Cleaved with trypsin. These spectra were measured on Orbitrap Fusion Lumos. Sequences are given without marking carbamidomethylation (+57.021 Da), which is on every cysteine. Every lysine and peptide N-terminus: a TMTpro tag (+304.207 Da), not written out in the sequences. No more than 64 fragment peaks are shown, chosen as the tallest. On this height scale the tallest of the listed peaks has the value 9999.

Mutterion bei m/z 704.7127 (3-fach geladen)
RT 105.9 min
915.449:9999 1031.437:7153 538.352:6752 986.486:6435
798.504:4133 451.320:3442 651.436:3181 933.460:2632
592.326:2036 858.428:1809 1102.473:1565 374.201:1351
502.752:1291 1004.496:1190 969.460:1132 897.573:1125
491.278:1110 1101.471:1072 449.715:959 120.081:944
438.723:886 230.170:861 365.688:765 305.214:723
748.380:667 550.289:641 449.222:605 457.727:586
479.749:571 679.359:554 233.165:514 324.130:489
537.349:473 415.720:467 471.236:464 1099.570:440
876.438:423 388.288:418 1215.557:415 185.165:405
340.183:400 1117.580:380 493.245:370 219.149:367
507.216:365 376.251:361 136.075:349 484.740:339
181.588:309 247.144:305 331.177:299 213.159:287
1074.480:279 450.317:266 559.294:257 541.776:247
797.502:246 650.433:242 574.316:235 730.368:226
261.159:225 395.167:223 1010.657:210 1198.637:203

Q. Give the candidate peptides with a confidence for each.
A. ADTSS(+79.97)QGALVFLSK
Estimated confidence: fairly confident

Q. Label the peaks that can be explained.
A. 1031.44: b7 | 538.35: y2 | 798.50: y4 | 451.32: y1 | 651.44: y3 | 933.46: b7-H3PO4 | 592.33: b3 | 1102.47: b8 | 1004.50: b8-H3PO4 | 897.57: y5 | 491.28: b2 | 120.08: F immonium | 305.21: cleaved tag | 748.38: b5-H3PO4 | 679.36: b4 | 233.17: int(FL-CO) | 876.44: b6-H3PO4 | 1215.56: b9 | 185.17: int(LV-CO) | 1117.58: b9-H3PO4 | 219.15: int(VF-CO) | 376.25: b1 | 247.14: int(VF) | 213.16: int(LV) | 1074.48: a8 | 574.32: b3-H2O | 261.16: int(FL) | 1010.66: y6

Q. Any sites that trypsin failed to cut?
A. No site was missed.